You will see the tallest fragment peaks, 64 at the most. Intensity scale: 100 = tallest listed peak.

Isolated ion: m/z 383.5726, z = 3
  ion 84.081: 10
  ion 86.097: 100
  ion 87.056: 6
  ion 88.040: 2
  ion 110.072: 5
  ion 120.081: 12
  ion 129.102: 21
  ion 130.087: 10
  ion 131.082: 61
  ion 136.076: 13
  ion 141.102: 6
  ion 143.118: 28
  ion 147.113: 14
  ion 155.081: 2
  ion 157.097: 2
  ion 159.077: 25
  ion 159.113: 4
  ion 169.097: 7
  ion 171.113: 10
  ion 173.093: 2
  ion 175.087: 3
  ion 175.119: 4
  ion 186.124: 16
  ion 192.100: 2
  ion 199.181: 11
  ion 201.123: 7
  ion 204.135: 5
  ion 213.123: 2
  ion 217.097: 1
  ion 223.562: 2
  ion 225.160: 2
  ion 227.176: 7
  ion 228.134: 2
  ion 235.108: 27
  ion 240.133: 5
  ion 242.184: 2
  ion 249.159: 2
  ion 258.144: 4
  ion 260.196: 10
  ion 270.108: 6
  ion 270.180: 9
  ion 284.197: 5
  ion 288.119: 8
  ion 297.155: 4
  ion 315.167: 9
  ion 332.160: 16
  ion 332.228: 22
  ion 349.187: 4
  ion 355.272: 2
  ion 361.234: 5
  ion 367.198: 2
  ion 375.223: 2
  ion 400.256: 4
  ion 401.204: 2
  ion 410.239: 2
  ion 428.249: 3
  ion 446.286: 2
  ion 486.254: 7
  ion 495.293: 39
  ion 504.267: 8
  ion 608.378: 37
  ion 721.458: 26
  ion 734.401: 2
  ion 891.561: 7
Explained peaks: 147.113 = y1 +K; 332.228 = y2 +K(+57.02); 495.293 = y3 +Y; 608.378 = y4 +I; 721.458 = y5 +I; 361.234 = y5++; 891.561 = y7 +GI; 446.286 = y7++; 159.077 = b2 +SA; 258.144 = b3 +V; 315.167 = b4 +G; 428.249 = b5 +I; 129.102 = y1-H2O; 130.087 = y1-NH3; 240.133 = b3-H2O; 297.155 = b4-H2O; 410.239 = b5-H2O; 131.082 = a2; 400.256 = a5; 143.118 = int(AV-CO); 157.097 = int(VG); 171.113 = int(AV); 199.181 = int(II-CO); 227.176 = int(II); 228.134 = int(AVG); 270.180 = int(VGI); 284.197 = int(GII); 349.187 = int(YK(+57.02)); 84.081 = immonium K-NH3; 86.097 = immonium L/I; 136.076 = immonium Y
Possible sequences:
1. SAVGIIIYK(+57.02)K - 75%
Observed mass: 1147.696 Da

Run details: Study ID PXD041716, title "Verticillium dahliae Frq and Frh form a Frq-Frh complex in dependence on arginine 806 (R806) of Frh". Sample from Verticillium dahliae JR2. Proteolytic enzyme: trypsin. What were the spectra measured on? Q Exactive HF. Fragment peaks have been charge-reduced to 1+ wherever their charge could be determined.